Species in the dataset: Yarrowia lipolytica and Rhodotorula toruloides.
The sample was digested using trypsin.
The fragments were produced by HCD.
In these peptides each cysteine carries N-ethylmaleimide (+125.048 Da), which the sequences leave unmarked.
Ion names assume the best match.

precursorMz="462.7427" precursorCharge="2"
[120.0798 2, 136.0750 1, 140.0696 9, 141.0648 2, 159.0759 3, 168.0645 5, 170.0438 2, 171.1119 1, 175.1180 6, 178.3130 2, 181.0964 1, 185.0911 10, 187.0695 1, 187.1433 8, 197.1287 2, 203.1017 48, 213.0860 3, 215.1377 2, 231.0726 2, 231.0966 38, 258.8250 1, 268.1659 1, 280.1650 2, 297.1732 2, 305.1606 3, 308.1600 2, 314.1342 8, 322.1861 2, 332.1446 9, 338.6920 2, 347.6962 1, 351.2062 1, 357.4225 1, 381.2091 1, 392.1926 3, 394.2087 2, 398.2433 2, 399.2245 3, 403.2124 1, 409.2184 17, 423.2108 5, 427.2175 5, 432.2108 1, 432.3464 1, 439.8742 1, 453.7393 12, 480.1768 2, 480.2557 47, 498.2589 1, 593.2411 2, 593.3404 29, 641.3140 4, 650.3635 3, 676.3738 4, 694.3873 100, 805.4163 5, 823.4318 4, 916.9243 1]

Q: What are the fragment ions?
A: y1 +R 175.1180 | y2 +F 322.1861 | y3 +S 409.2184 | y4 +A 480.2557 | y5 +L 593.3404 | y5^2 297.1732 | y6 +T 694.3873 | y6^2 347.6962 | y7 +E 823.4318 | b2 +TE 231.0966 | b3 +T 332.1446 | y2-17 305.1606 | y3-17 392.1926 | y6-18 676.3738 | y6-18^2 338.6920 | y7-18 805.4163 | y7-18^2 403.2124 | b2-18 213.0860 | b3-18 314.1342 | b4-18 427.2175 | b5-18 498.2589 | a2 203.1017 | prec-18^2 453.7393 | internal AS-18 141.0648 | internal AS 159.0759 | internal TL-28 187.1433 | internal TL-18 197.1287 | internal TL 215.1377 | F immonium 120.0798

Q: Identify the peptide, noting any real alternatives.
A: TETLASFR [0.99]

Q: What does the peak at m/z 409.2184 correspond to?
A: Ion: y3. m/z: 409.2184. Corresponds to the last 3 residues (SFR), charge 1+.

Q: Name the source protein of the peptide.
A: ChAPs family protein (Rt10032_c04g1751, A0A511KE86, Rhodotorula toruloides), residues 24 to 31; it is shared, with other genes numbering 2.